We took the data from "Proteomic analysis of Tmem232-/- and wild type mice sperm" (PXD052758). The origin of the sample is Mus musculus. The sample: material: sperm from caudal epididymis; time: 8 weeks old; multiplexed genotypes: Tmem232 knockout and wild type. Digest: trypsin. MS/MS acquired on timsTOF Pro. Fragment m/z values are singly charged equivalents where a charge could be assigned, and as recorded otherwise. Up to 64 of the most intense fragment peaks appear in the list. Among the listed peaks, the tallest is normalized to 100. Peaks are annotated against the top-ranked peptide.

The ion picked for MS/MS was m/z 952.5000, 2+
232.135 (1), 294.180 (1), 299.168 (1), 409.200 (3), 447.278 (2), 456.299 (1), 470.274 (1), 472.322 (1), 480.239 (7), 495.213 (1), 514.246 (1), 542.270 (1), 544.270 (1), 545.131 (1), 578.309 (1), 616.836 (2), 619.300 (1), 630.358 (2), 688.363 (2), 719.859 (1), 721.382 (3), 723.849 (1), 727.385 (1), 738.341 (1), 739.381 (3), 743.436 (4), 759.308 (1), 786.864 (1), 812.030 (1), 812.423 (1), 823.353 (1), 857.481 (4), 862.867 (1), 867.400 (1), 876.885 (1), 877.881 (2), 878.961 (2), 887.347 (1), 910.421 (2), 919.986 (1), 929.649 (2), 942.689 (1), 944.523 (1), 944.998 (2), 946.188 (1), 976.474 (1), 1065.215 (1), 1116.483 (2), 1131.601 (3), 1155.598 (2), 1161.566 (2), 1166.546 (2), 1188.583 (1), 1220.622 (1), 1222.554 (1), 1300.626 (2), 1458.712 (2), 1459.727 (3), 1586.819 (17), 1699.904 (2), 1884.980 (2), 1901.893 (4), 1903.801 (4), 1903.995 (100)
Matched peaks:
294.180: y(2)
409.200: y(3)
480.239: y(4)
721.382: y(6)
1161.566: y(9)
1458.712: y(12)
1586.819: y(13)
1699.904: y(14)
878.961: y(15)^2
630.358: b(6)
743.436: b(7)
857.481: b(8)
739.381: b(13)-H2O^2
738.341: int PSINYY
1459.727: y(12) iso1
Possible peptides:
* FGIKPSINYYQLADFK - very high, 99%
Mods: none
Calculated mass: 1902.9880 Da
Bonds covered: 11 of 15
Order not shown by the fragments: P5-S6, Q11-L12, F15-K16